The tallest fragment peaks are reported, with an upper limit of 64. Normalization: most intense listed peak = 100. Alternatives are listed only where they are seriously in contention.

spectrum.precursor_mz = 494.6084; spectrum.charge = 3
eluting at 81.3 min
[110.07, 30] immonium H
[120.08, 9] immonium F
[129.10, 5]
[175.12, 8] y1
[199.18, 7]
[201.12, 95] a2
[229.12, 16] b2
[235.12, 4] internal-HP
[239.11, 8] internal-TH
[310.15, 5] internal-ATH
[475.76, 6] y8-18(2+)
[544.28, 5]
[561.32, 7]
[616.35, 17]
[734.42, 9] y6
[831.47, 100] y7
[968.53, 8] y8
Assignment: DLLATHPGLEFLR (0.90)
Modifications: none
Formula: C68H108N18O19
Precursor error: -0.3 ppm
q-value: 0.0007
Protein: EF-hand domain-containing protein (LOC101251680, A0A3Q7GKX2)
Protein positions: 244-256
Taxon: Solanum lycopersicum
Measured neutral mass: 1480.803 Da

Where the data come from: Material from Solanum lycopersicum was analysed. Stamens ground, lysed in SDT buffer, FASP tryptic digestion, nano-UPLC coupled to Q Exactive Plus orbitrap mass spectrometer. enzyme=trypsin.